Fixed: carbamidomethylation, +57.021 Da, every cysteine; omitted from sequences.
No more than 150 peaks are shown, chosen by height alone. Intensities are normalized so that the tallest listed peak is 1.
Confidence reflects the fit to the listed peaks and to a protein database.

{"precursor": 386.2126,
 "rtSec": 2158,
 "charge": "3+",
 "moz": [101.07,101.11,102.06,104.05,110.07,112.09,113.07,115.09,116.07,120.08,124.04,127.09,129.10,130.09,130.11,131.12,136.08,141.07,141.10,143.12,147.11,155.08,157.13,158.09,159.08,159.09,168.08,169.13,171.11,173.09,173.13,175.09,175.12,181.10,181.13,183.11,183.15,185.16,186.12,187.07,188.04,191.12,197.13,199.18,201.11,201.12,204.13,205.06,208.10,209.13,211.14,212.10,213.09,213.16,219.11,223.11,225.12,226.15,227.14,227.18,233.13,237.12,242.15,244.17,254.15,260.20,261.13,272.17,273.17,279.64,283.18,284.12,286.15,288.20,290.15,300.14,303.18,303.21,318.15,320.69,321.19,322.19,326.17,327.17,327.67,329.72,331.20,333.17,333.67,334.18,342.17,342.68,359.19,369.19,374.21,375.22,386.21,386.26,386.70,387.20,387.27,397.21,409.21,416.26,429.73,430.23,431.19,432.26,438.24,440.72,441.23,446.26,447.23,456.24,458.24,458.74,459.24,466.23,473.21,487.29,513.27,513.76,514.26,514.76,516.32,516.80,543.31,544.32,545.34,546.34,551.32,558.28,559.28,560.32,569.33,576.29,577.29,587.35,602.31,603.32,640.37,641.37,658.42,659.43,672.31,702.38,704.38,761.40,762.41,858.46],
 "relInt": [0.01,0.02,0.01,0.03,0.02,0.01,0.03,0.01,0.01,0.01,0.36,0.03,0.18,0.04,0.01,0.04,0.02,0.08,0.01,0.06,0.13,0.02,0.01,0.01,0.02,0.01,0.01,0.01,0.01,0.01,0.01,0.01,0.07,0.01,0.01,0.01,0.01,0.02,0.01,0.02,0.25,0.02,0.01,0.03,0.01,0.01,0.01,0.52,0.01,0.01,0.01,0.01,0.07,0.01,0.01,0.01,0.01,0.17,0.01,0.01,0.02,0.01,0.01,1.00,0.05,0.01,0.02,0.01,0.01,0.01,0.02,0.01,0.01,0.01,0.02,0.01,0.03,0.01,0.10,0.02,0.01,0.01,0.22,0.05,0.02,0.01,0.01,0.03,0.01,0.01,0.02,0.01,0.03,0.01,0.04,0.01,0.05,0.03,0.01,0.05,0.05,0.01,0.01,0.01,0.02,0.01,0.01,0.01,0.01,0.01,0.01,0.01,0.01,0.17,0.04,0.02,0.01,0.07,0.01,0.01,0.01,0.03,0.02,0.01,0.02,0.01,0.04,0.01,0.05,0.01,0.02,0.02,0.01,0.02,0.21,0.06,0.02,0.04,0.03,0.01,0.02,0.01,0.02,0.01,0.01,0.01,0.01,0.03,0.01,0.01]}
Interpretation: LQGPGKW(+15.99)AGAR
Estimated probability: 0.40
Precursor neutral mass: 1155.616 Da
Peak annotations: {"175.12": "y_1", "303.18": "y_3", "374.21": "y_4", "576.29": "y_5", "704.38": "y_6", "761.40": "y_7", "858.46": "y_8", "429.73": "y_8^2+", "458.24": "y_9^2+", "242.15": "b_2", "456.24": "b_9^2+", "158.09": "y_1-NH3", "286.15": "y_3-NH3", "513.76": "y_10-NH3^2+", "225.12": "b_2-NH3", "447.23": "b_9-H2O^2+", "386.21": "p^3+", "101.07": "immonium Q", "101.11": "immonium K", "112.09": "immonium R-NH3", "159.09": "immonium W", "375.22": "y_4 M+1", "430.23": "y_8^2+ M+1", "458.74": "y_9^2+ M+1", "459.24": "y_9^2+ M+2", "514.26": "y_10-NH3^2+ M+1", "514.76": "y_10-NH3^2+ M+2", "577.29": "y_5 M+1", "762.41": "y_7 M+1"}

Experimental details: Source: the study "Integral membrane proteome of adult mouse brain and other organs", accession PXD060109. Sample species: Mus musculus. Sample details: genotype: wild type; material: bladder; extract: integral membrane fraction (carbonate-extracted); time: adult. Proteolytic enzyme: trypsin.